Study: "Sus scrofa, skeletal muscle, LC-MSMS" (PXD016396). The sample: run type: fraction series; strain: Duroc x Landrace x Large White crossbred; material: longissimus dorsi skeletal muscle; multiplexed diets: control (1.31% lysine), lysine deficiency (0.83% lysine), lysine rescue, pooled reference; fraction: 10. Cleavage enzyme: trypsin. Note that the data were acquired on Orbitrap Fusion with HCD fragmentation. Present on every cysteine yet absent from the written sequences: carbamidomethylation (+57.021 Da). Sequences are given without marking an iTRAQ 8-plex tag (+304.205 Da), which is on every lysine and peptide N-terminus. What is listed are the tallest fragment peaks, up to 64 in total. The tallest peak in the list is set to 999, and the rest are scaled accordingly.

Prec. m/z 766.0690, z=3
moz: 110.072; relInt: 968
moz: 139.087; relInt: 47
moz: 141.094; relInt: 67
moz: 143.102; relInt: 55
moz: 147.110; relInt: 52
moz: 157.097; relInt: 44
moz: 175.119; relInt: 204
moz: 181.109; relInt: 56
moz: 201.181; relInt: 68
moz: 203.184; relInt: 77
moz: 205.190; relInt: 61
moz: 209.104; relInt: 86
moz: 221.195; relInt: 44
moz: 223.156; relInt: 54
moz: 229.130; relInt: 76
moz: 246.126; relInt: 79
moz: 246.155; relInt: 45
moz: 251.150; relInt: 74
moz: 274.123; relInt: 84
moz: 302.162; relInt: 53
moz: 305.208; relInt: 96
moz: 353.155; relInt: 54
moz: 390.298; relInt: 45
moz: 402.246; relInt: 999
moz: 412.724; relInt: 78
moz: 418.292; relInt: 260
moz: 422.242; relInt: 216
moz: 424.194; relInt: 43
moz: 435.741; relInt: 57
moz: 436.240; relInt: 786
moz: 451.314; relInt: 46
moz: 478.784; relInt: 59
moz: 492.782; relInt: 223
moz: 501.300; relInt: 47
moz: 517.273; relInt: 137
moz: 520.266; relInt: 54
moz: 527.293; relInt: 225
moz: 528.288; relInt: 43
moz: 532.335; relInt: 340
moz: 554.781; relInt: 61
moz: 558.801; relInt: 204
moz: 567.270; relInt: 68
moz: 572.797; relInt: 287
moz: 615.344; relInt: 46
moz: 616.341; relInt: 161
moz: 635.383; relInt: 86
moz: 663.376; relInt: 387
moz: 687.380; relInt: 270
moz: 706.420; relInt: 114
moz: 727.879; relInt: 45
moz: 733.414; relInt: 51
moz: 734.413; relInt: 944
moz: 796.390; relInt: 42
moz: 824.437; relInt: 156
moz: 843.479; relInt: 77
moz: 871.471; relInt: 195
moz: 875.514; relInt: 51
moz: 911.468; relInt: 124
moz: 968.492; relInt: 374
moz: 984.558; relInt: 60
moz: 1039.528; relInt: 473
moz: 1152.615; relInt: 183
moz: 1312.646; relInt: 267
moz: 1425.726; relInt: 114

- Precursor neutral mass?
  By the relation M = (m/z − 1.00728) × 3, M is 2295.185 Da.

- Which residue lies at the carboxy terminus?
  It is arginine (R).

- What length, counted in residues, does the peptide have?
  Peptide length = 19 residues.

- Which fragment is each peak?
  175.119 is y1 +R, 246.155 is y2 +A, 402.246 is y4 +GV, 517.273 is y5 +N[+0.9840], 616.341 is y6 +V, 687.380 is y7 +A, 824.437 is y8 +H, 412.724 is y8 2+, 911.468 is y9 +S, 968.492 is y10 +G, 1039.528 is y11 +A, 520.266 is y11 2+, 1152.615 is y12 +I, 1312.646 is y13 +C, 1425.726 is y14 +L, 418.292 is b1 +I, 532.335 is b2 +N, 663.376 is b3 +M, 734.413 is b4 +A, 871.471 is b5 +H, 436.240 is b5 2+, 984.558 is b6 +L, 492.782 is b6 2+, 572.797 is b7 2+ +C, 229.130 is y2-NH3, 727.879 is b11-H2O 2+, 390.298 is a1, 635.383 is a3, 706.420 is a4, 843.479 is a5, 157.097 is GV internal, 181.109 is AH-CO internal, 209.104 is AH internal, 223.156 is HL-CO internal, 246.126 is LC-CO internal, 251.150 is HL internal, 274.123 is LC internal, 353.155 is AGSH internal, 110.072 is immonium H

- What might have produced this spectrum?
  #1 INMAHLCIAGSHAVN[+0.9840]GVAR | 99%

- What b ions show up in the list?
  b1, b2, b3, b4, b5, b6 and b7.

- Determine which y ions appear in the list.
  y1, y2, y4, y5, y6, y7, y8, y9, y10, y11, y12, y13 and y14.

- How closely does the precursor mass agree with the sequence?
  Calculated m/z 766.0700 implies an error of -1.4 ppm.